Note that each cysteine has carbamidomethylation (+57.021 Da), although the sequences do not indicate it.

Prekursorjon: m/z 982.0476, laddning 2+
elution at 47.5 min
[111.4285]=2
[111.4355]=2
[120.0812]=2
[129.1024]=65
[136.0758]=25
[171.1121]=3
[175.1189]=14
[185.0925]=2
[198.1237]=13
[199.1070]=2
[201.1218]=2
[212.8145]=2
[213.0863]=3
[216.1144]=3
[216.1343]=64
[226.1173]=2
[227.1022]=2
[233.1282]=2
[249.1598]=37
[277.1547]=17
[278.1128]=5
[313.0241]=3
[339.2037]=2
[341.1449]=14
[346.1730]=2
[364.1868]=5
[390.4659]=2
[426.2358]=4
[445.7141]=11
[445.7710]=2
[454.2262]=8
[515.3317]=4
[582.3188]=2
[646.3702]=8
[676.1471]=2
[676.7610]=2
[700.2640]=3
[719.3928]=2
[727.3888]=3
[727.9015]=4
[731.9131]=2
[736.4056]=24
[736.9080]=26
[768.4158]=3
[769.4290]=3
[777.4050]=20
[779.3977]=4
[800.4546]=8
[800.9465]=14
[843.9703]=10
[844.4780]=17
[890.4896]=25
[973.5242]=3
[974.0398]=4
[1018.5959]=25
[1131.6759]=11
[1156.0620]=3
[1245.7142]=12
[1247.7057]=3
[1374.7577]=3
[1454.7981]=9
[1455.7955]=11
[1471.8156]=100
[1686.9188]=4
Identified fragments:
- 175.1189: y1 +R
- 515.3317: y4 +NLL
- 646.3702: y5 +M
- 777.4050: y6 +M
- 890.4896: y7 +L
- 1018.5959: y8 +K
- 1131.6759: y9 +L
- 1245.7142: y10 +N
- 1374.7577: y11 +E
- 1471.8156: y12 +P
- 736.4056: y12^2+
- 800.4546: y13^2+ +K
- 1686.9188: y14 +S
- 843.9703: y14^2+
- 277.1547: b2 +YI
- 364.1868: b3 +S
- 1454.7981: y12-NH3
- 727.9015: y12-NH3^2+
- 346.1730: b3-H2O
- 249.1598: a2
- 973.5242: p-NH3^2+
- 198.1237: int SK-H2O
- 199.1070: int PE-CO
- 201.1218: int IS
- 216.1343: int SK
- 227.1022: int PE
- 341.1449: int PEN
- 454.2262: int PENL
- 136.0758: immonium Y
- 736.9080: y12^2+ M+1
- 844.4780: y14^2+ M+1
- 1455.7955: y12-NH3 M+1
Proposed peptide: YISKPENLKLMMNLLR
Match probability: 99%
Next best: none
Mods: none
Formula: C88H151N23O23S2
Mass error: +0.6 ppm
Backbone bonds with an ion: 12 of 15
Neutral mass: 1962.081 Da
Residues whose order the peaks leave open: Y1-I2, N13-L15

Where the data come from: Origin (species): Homo sapiens. Proteins were subjected to digestion with trypsin. Note that fragmentation was by HCD.